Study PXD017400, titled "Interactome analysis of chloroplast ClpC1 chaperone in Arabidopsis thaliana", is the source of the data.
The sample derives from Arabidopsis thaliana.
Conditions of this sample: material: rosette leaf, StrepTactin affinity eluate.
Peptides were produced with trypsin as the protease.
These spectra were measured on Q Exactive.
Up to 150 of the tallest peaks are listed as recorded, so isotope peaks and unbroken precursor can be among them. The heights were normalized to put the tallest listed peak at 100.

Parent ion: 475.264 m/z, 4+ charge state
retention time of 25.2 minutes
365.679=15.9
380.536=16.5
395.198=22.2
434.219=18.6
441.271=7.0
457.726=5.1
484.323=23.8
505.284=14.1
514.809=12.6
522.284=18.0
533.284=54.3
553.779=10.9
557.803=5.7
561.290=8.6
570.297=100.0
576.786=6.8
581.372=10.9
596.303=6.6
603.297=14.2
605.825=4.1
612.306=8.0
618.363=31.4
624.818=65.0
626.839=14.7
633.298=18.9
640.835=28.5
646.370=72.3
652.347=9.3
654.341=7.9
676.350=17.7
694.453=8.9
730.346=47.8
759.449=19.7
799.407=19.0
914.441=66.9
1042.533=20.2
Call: NRYVILPKDFEKGYR
Probability correct: 99%
Modifications: none | Molecular formula: C88H136N24O23 | Calculated mass: 1897.0210 Da | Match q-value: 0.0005 | Measured neutral mass: 1897.027 Da
Peak assignments: 570.297 = y9++ | 646.370 = b5+ | 914.441 = y7+ | 533.284 = b4+ | 395.198 = y3+ | 1042.533 = y8+ | 759.449 = b6+ | 799.407 = y6+ | 434.219 = b3+ | 380.536 = y9+++ | 626.839 = y10++ | 652.347 = y5+ | 561.290 = y9-H2O++ | 457.726 = y7++